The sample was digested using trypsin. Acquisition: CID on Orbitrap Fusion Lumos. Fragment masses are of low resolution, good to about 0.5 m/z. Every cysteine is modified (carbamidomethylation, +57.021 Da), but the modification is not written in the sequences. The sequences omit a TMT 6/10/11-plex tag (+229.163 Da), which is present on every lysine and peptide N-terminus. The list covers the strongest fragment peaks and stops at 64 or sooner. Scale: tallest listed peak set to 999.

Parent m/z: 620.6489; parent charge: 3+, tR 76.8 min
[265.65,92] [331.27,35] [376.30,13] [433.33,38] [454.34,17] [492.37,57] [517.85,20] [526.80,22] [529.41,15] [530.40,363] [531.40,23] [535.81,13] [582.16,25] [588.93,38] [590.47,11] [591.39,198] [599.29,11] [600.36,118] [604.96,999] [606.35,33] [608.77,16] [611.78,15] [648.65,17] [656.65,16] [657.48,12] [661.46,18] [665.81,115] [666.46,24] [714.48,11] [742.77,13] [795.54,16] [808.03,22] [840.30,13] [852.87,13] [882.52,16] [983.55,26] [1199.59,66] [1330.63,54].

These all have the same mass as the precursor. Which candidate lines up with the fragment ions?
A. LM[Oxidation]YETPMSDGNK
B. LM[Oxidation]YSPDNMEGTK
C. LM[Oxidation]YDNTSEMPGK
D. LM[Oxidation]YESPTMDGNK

Which one? C, LM[Oxidation]YDNTSEMPGK. Counting the matched b and y ions gives 2 for A, 2 for B, 10 for C and 2 for D.

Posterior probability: 99%
Peak identities: 376.30 y1 | 433.33 y2 | 530.40 y3 | 265.65 y3++ | 661.46 y4 | 331.27 y4++ | 983.55 b6 | 492.37 b6++ | 1199.59 b8 | 600.36 b8++ | 1330.63 b9 | 665.81 b9++ | 526.80 b7-H2O++ | 591.39 b8-H2O++ | 531.40 y3 isotope